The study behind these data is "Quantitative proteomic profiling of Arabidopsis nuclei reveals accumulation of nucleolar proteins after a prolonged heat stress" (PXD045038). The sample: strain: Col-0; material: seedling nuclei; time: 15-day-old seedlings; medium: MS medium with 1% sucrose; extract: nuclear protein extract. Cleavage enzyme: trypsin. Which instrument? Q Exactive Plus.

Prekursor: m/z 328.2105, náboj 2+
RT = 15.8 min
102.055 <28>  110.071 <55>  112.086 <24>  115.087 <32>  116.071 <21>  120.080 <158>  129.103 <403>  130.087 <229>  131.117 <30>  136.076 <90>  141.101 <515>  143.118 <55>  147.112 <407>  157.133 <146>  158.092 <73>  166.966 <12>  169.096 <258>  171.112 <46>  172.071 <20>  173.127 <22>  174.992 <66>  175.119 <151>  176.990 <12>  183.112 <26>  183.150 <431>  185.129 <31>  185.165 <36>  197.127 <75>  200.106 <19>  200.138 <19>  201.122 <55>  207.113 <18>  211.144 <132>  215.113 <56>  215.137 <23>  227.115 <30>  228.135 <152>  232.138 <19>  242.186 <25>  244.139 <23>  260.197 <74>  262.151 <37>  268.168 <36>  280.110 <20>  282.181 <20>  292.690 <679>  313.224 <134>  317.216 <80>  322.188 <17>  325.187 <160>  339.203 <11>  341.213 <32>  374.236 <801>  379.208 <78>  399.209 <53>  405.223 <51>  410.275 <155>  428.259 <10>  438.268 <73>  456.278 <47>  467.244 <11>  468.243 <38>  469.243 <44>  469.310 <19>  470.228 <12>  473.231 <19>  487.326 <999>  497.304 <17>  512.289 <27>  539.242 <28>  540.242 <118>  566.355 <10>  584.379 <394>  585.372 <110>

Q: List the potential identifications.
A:
1. APLGGLK (0.99)

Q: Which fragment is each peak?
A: 487.326 [y5], 374.236 [y4], 292.690 [y6^2], 141.101 [a2], 183.150 [internal PL-28], 147.112 [y1], 129.103 [y1-18], 584.379 [y6], 169.096 [b2], 130.087 [y1-17], 325.187 [internal PLGG], 228.135 [internal LGG], 211.144 [internal PL], 317.216 [y3], 260.197 [y2], 438.268 [internal PLGGL], 143.118 [internal LG-28], 171.112 [internal LG], 242.186 [y2-18], 282.181 [b3], 339.203 [b4]

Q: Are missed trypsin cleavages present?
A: There are none.

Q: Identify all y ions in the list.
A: y1, y2, y3, y4, y5 and y6.

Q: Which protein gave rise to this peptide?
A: Large ribosomal subunit protein uL30y (RPL7B, P60040), residues 209 to 215; number of other genes with the same peptide: 2.